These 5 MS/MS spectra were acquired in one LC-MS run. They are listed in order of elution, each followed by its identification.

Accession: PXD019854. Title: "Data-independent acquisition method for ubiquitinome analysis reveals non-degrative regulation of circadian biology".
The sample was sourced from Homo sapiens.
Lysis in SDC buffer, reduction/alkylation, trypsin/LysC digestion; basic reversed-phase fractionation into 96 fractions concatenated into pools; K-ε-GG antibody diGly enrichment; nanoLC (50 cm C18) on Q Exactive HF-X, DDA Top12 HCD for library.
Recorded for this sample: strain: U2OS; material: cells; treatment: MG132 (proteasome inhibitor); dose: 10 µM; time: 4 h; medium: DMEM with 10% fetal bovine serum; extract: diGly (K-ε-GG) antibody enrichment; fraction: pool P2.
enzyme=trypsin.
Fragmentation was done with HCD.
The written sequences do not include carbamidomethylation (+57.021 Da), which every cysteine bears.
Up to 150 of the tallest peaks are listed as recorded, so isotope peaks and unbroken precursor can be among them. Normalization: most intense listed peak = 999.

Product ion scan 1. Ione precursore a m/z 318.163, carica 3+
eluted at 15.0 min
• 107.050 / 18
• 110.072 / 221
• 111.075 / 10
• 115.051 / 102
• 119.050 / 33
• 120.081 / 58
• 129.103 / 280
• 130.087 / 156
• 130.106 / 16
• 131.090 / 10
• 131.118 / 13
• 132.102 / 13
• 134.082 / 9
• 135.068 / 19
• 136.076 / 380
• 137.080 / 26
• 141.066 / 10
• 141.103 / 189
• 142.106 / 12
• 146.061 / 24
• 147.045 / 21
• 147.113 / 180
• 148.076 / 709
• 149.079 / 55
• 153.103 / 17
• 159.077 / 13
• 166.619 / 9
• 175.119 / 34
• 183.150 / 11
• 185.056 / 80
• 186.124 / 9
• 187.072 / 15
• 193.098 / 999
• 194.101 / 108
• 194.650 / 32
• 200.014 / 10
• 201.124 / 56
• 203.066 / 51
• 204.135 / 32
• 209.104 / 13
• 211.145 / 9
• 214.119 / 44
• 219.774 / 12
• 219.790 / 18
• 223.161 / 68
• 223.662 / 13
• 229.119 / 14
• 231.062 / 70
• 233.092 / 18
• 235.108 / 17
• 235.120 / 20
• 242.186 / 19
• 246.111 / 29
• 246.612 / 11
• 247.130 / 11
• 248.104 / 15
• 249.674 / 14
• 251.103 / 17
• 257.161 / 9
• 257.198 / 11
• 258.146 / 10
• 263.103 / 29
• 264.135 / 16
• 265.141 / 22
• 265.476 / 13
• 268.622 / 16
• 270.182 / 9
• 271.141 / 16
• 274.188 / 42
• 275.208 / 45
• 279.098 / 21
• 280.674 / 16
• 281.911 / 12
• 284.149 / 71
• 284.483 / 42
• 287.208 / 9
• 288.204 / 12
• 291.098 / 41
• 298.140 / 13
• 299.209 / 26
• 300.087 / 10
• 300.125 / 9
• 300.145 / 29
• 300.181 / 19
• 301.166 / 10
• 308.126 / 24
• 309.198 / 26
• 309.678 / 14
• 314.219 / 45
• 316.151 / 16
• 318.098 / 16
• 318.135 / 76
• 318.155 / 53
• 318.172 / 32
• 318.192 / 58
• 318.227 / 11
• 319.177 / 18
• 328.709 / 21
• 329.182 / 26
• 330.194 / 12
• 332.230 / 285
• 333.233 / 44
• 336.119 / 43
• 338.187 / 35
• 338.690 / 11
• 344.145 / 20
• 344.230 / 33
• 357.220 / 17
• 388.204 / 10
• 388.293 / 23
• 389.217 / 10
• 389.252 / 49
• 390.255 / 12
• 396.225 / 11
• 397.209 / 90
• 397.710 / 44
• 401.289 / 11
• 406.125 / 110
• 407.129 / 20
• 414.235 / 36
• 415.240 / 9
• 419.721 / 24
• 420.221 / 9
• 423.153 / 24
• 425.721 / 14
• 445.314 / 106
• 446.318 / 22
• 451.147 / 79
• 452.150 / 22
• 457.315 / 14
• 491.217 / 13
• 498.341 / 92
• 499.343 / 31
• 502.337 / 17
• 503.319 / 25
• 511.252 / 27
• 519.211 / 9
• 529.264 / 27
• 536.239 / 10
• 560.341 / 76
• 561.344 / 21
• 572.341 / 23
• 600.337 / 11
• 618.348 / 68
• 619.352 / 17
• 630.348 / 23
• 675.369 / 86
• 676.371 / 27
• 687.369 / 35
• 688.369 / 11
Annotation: 147.113 -> y1 +K, 275.208 -> y2 +K, 388.293 -> y3 +I, 194.650 -> y3++, 445.314 -> y4 +G, 223.161 -> y4++, 560.341 -> y5 +D, 280.674 -> y5++, 419.721 -> y7++ +DY, 129.103 -> y1-H2O, 130.087 -> y1-NH3, 257.198 -> y2-H2O, 136.076 -> immonium Y, 130.106 -> y1-H2O M+1, 131.090 -> y1-NH3 M+1, 137.080 -> immonium Y M+1, 223.662 -> y4++ M+1, 420.221 -> y7++ M+1, 446.318 -> y4 M+1, 561.344 -> y5 M+1
Possible peptides:
1) NDYDGIKK, probability 0.90
Explained intensity: 21% | From protein: BRCA2 and CDKN1A-interacting protein (BCCIP, Q9P287) | Position in protein: 69-76 | Residues the ladder does not order: D2-Y3

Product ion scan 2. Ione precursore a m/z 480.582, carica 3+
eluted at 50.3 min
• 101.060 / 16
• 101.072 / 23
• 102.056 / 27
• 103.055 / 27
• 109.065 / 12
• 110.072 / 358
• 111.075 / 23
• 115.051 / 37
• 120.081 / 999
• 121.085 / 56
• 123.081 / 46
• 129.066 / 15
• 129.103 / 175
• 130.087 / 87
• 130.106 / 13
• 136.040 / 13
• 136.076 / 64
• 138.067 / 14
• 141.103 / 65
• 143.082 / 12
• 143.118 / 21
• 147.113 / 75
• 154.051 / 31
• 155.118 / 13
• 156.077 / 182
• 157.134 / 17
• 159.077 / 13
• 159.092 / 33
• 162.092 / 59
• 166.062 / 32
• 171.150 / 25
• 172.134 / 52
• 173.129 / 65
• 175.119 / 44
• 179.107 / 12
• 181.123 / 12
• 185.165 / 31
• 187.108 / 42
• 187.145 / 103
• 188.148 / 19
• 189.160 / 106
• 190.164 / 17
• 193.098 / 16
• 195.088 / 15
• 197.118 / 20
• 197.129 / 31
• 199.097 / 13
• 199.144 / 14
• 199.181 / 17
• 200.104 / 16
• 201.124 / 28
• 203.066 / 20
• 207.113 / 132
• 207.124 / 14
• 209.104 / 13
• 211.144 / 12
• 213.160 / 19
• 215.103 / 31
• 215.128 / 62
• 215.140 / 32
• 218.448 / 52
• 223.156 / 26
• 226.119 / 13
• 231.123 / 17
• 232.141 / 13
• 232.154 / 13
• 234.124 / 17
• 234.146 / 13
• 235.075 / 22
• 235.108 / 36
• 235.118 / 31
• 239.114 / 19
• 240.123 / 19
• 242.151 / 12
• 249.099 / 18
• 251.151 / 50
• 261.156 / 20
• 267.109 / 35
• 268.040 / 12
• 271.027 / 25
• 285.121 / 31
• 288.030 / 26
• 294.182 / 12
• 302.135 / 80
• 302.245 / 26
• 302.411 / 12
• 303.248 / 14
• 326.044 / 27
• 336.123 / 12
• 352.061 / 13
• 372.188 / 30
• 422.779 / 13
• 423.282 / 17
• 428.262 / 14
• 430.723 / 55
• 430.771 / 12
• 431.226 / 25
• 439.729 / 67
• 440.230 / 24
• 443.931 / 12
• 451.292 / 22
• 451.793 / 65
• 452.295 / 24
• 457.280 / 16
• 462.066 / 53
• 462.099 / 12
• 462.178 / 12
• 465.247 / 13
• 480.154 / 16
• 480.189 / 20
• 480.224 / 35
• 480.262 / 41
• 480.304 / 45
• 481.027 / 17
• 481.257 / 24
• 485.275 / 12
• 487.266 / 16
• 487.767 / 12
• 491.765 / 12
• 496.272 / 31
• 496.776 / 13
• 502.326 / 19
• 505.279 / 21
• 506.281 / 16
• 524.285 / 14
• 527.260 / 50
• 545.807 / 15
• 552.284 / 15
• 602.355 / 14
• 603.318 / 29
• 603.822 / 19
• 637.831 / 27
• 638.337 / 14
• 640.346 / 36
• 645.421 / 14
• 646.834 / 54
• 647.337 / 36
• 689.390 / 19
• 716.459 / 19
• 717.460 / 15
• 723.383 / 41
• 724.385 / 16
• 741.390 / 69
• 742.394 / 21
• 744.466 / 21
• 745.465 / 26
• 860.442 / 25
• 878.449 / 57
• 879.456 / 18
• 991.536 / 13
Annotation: 156.077 -> y1 +H, 285.121 -> y2 +E, 527.260 -> y3 +K(gg), 640.346 -> y4 +I, 741.390 -> y5 +T, 878.449 -> y6 +H, 439.729 -> y6++, 991.536 -> y7 +L, 496.272 -> y7++, 545.807 -> y8++ +V, 603.318 -> y9++ +D, 646.834 -> y10++ +S, 235.108 -> b2 +FS, 138.067 -> y1-H2O, 267.109 -> y2-H2O, 723.383 -> y5-H2O, 860.442 -> y6-H2O, 430.723 -> y6-H2O++, 487.266 -> y7-H2O++, 637.831 -> y10-H2O++, 207.113 -> a2, 185.165 -> internal-VL-CO, 187.108 -> internal-DV-CO, 187.145 -> internal-TI-CO, 197.129 -> internal-TI-H2O, 203.066 -> internal-SD, 213.160 -> internal-VL, 215.103 -> internal-DV, 215.140 -> internal-TI, 223.156 -> internal-LH-CO, 239.114 -> internal-HT, 251.151 -> internal-LH, 302.135 -> internal-SDV, 372.188 -> internal-K(gg)E, 457.280 -> internal-TIK(gg), 465.247 -> internal-DVLH, 485.275 -> internal-IK(gg)E, 102.056 -> immonium E, 110.072 -> immonium H, 120.081 -> immonium F, 111.075 -> immonium H M+1, 121.085 -> immonium F M+1, 188.148 -> internal-TI-CO M+1, 431.226 -> y6-H2O++ M+1, 440.230 -> y6++ M+1, 487.767 -> y7-H2O++ M+1, 496.776 -> y7++ M+1, 603.822 -> y9++ M+1, 638.337 -> y10-H2O++ M+1, 647.337 -> y10++ M+1, 724.385 -> y5-H2O M+1, 742.394 -> y5 M+1, 879.456 -> y6 M+1
Possible peptides:
1) FSDVLHTIK(gg)EH, probability 0.99
Explained intensity: 56% | From protein: 1-phosphatidylinositol 4,5-bisphosphate phosphodiesterase gamma-1 (PLCG1, P19174) | Position in protein: 390-400 | Residues the ladder does not order: none

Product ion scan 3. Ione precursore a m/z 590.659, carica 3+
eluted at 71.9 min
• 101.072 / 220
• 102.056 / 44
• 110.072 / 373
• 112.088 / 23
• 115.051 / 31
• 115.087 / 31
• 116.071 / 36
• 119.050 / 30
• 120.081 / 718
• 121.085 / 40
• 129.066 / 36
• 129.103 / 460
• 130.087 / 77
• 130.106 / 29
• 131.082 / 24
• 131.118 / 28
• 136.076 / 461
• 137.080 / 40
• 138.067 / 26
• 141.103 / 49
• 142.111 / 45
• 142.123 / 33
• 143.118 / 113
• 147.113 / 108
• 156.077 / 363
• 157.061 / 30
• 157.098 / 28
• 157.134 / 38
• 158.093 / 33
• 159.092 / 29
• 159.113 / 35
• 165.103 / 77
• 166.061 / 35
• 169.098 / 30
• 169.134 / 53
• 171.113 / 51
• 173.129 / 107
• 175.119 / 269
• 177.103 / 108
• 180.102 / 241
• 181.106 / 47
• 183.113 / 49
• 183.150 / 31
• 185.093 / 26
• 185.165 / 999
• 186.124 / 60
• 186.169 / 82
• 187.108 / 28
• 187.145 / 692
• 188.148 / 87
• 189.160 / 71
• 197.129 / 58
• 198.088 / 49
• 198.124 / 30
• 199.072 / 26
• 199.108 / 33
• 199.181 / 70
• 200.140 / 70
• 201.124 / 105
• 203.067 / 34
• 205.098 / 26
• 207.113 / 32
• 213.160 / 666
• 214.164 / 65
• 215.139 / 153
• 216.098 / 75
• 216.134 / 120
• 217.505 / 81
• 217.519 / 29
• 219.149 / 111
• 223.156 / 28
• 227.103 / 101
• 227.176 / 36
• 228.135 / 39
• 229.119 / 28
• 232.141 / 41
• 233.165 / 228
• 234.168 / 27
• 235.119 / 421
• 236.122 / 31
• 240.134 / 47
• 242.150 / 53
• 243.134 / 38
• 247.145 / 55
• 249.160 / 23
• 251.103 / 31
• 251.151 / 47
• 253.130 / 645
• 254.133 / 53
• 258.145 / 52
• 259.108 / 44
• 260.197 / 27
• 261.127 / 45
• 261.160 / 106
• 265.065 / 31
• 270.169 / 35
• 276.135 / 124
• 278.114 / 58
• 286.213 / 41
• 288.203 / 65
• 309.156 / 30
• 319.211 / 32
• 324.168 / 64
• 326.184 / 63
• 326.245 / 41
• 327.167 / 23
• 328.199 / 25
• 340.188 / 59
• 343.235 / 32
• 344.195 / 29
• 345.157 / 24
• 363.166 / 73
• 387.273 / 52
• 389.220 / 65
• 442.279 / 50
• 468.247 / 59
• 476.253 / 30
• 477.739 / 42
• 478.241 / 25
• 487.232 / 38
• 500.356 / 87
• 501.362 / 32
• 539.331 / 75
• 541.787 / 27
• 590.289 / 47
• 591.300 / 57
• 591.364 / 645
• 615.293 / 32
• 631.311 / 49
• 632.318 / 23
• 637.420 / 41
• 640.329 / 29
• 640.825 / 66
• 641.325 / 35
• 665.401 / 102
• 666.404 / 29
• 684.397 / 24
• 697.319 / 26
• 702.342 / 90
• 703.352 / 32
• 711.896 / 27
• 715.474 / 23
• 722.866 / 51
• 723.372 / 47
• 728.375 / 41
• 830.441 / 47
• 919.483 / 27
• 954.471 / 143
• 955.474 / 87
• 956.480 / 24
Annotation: 156.077 -> y1 +H, 253.130 -> y2 +P, 324.168 -> y3 +A, 487.232 -> y4 +Y, 615.293 -> y5 +Q, 728.375 -> y6 +I, 954.471 -> y8 +PE, 477.739 -> y8++, 541.787 -> y9++ +K, 722.866 -> y12++ +FQS, 213.160 -> b2 +IV, 326.245 -> b3 +I, 138.067 -> y1-H2O, 235.119 -> y2-H2O, 640.329 -> y11-H2O++, 640.825 -> y11-NH3++, 185.165 -> a2, 141.103 -> internal-AP-CO, 169.098 -> internal-AP, 198.088 -> internal-QS-H2O, 198.124 -> internal-SK-H2O, 199.108 -> internal-PE-CO, 215.139 -> internal-EI-CO, 216.098 -> internal-QS, 216.134 -> internal-SK, 227.103 -> internal-PE, 233.165 -> internal-IF-CO, 242.150 -> internal-IQ, 243.134 -> internal-EI, 261.160 -> internal-IF, 276.135 -> internal-FQ, 326.184 -> internal-QSK-H2O, 340.188 -> internal-PEI, 344.195 -> internal-QSK, 345.157 -> internal-FQS-H2O, 363.166 -> internal-FQS, 389.220 -> internal-IFQ, 468.247 -> internal-PEIQ, 476.253 -> internal-IFQS, 631.311 -> internal-PEIQY, 101.072 -> immonium Q, 102.056 -> immonium E, 110.072 -> immonium H, 120.081 -> immonium F, 136.076 -> immonium Y, 121.085 -> immonium F M+1, 137.080 -> immonium Y M+1, 186.169 -> a2 M+1, 214.164 -> b2 M+1, 234.168 -> internal-IF-CO M+1, 236.122 -> y2-H2O M+1, 254.133 -> y2 M+1, 478.241 -> y8++ M+1, 632.318 -> internal-PEIQY M+1, 641.325 -> y11-NH3++ M+1, 723.372 -> y12++ M+1, 955.474 -> y8 M+1, 956.480 -> y8 M+2
Possible peptides:
1) IVIFQSKPEIQYAPH, probability 0.99
Explained intensity: 55% | From protein: Transmembrane protein 59 (TMEM59, Q9BXS4) | Position in protein: 177-191 | Residues the ladder does not order: I1-V2, F4-S6, P8-E9

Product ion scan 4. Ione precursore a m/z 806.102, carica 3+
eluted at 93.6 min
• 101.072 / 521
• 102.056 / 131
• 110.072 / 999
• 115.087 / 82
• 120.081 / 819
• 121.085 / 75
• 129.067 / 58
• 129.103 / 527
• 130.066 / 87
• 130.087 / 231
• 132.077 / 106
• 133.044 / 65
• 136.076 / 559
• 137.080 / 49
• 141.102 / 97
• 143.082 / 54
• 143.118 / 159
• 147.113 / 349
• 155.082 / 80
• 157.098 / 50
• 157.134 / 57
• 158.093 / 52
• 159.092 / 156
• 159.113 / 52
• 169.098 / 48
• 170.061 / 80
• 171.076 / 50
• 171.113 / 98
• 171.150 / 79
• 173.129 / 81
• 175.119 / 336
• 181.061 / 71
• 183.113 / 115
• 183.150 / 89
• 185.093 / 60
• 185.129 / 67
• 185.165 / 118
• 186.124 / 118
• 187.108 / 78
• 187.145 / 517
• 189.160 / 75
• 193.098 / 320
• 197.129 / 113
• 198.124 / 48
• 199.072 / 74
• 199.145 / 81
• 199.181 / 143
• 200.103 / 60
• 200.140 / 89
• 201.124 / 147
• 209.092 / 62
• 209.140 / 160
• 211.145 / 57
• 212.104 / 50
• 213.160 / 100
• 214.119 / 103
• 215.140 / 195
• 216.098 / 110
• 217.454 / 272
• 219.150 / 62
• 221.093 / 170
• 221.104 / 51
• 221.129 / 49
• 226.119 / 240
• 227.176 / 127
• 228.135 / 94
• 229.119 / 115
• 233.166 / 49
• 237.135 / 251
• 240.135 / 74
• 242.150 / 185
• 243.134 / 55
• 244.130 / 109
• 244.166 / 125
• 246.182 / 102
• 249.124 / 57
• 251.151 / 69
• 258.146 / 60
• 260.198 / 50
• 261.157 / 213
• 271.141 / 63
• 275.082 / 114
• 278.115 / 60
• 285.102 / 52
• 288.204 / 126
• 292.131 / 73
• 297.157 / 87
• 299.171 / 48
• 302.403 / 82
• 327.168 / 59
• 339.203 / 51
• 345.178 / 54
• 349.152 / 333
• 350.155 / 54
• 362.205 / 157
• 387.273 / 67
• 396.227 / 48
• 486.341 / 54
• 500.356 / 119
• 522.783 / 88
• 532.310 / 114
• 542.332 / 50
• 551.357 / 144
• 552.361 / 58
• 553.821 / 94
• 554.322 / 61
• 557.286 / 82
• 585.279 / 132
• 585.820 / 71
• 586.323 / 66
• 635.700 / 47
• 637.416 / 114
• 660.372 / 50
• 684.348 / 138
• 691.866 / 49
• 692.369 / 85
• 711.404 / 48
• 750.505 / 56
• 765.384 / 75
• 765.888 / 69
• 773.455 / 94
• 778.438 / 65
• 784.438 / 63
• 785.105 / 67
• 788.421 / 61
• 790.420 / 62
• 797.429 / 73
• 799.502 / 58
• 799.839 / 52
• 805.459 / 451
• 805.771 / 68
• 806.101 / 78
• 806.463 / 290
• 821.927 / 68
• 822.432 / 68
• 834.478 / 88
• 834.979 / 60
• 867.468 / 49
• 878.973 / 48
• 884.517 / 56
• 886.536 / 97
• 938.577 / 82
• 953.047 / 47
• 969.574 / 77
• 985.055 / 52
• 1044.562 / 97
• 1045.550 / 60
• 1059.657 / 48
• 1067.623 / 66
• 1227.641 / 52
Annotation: 147.113 -> y1 +K, 261.157 -> y2 +N, 362.205 -> y3 +T, 532.310 -> y5 +GL, 660.372 -> y6 +Q, 773.455 -> y7 +L, 886.536 -> y8 +L, 585.820 -> y10++ +HM(ox), 221.093 -> b2 +GY, 349.152 -> b3 +Q, 585.279 -> b5 +VH, 684.348 -> b6 +V, 797.429 -> b7 +L, 1045.550 -> b9 +TF, 691.866 -> b12++ +TVH, 765.384 -> b13++ +M(ox), 821.927 -> b14++ +L, 129.103 -> y1-H2O, 130.087 -> y1-NH3, 244.130 -> y2-NH3, 345.178 -> y3-NH3, 258.146 -> y5-NH3++, 969.574 -> y9-CH4SO, 553.821 -> y10-CH4SO++, 193.098 -> a2, 557.286 -> a5, 784.438 -> precursor-CH4SO+++, 805.771 -> precursor+++, 299.171 -> internal-LQG, 101.072 -> immonium Q, 110.072 -> immonium H, 120.081 -> immonium F, 136.076 -> immonium Y, 121.085 -> immonium F M+1, 137.080 -> immonium Y M+1, 350.155 -> b3 M+1, 554.322 -> y10-CH4SO++ M+1, 586.323 -> y10++ M+1, 692.369 -> b12++ M+1, 765.888 -> b13++ M+1, 806.101 -> precursor+++ M+1, 822.432 -> b14++ M+1
Possible peptides:
1) GYQVHVLTFTVHM(ox)LLQGLTNK via the M+1 peak, probability 0.98
Explained intensity: 42% | From protein: Small subunit processome component 20 homolog (UTP20, O75691) | Position in protein: 1895-1915 | Residues the ladder does not order: G1-Y2, V4-H5, T8-F9, T10-V11, G17-L18

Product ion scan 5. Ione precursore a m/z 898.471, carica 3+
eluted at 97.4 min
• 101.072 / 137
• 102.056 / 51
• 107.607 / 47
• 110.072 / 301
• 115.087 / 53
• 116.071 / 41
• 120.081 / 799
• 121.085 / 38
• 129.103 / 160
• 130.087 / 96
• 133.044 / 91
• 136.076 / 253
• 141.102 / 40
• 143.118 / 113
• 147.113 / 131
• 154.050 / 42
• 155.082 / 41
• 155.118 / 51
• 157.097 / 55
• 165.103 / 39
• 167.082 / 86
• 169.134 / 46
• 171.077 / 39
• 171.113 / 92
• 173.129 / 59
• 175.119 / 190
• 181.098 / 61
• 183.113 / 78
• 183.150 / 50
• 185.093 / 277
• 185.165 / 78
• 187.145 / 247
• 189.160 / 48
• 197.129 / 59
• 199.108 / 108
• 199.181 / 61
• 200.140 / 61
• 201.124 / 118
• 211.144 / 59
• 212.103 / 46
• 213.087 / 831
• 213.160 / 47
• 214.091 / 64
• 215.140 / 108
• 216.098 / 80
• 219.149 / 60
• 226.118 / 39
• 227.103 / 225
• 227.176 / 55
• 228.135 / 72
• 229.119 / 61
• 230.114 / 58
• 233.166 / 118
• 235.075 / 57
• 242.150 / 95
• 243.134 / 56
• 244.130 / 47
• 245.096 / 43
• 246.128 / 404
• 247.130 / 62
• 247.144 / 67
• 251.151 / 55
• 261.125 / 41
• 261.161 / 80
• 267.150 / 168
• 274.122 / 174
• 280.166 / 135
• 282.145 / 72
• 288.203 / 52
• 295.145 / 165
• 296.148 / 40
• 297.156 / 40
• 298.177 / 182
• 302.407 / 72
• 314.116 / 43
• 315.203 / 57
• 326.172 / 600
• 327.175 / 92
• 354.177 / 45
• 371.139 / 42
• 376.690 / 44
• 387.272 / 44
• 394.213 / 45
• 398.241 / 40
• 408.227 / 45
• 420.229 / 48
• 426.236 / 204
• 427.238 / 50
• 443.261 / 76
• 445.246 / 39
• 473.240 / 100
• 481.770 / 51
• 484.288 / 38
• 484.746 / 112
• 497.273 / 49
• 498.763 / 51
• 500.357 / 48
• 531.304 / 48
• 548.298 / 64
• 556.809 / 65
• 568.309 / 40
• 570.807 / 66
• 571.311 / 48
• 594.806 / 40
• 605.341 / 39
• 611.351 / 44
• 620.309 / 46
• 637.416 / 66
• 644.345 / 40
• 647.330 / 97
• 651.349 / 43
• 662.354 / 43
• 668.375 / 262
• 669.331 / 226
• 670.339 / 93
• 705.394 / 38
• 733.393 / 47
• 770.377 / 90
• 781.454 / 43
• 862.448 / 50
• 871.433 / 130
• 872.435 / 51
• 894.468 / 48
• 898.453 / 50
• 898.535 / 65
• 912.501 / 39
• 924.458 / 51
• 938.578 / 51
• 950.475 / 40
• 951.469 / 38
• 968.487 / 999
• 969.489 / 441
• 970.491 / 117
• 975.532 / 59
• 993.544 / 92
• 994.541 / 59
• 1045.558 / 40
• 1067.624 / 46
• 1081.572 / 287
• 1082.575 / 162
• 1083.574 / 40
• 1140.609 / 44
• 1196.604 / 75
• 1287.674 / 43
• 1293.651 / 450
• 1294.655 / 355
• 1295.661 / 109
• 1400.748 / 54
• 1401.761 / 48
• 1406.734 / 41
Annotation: 175.119 -> y1 +R, 669.331 -> y5, 871.433 -> y7 +TT, 968.487 -> y8 +P, 484.746 -> y8++, 1081.572 -> y9 +L, 1196.604 -> y10 +D, 1293.651 -> y11 +P, 647.330 -> y11++, 1406.734 -> y12 +L, 185.093 -> b2 +PS, 298.177 -> b3 +I, 426.236 -> b4 +Q, 668.375 -> b5 +K(gg), 894.468 -> b7 +PE, 993.544 -> b8 +V, 497.273 -> b8++, 1140.609 -> b9 +F, 570.807 -> b9++, 1287.674 -> b10 +F, 644.345 -> b10++, 1400.748 -> b11 +L, 376.690 -> y6-H2O++, 950.475 -> y8-H2O, 167.082 -> b2-H2O, 280.166 -> b3-H2O, 408.227 -> b4-H2O, 651.349 -> b5-NH3, 975.532 -> b8-H2O, 157.097 -> a2, 398.241 -> a4, 171.113 -> internal-PT-CO, 173.129 -> internal-SI-CO, 181.098 -> internal-PT-H2O, 183.113 -> internal-SI-H2O, 183.150 -> internal-LP-CO, 199.108 -> internal-PT, 201.124 -> internal-SI, 211.144 -> internal-LP, 213.087 -> internal-PD, 219.149 -> internal-VF-CO, 227.103 -> internal-PE, 229.119 -> internal-EV, 233.166 -> internal-FL-CO, 242.150 -> internal-IQ, 247.144 -> internal-VF, 261.125 -> internal-PY, 261.161 -> internal-FL, 267.150 -> internal-FF-CO, 295.145 -> internal-FF, 326.172 -> internal-PEV, 394.213 -> internal-VFF, 473.240 -> internal-PEVF, 484.288 -> internal-IQK(gg), 568.309 -> internal-K(gg)PEV, 620.309 -> internal-PEVFF, 733.393 -> internal-PEVFFL, 101.072 -> immonium Q, 102.056 -> immonium E, 120.081 -> immonium F, 136.076 -> immonium Y, 121.085 -> immonium F M+1, 214.091 -> internal-PD M+1, 296.148 -> internal-FF M+1, 327.175 -> internal-PEV M+1, 427.238 -> b4 M+1, 571.311 -> b9++ M+1, 670.339 -> y5 M+1, 872.435 -> y7 M+1, 969.489 -> y8 M+1, 970.491 -> y8 M+2, 994.541 -> b8 M+1, 1082.575 -> y9 M+1, 1083.574 -> y9 M+2, 1294.655 -> y11 M+1, 1295.661 -> y11 M+2, 1401.761 -> b11 M+1
Possible peptides:
1) PSIQK(gg)PEVFFLPDLPTTPYFSR, probability 0.99
Explained intensity: 68% | From protein: Aspartate beta-hydroxylase domain-containing protein 2 (ASPHD2, Q6ICH7) | Position in protein: 160-181 | Residues the ladder does not order: P1-S2, P6-E7, P18-S21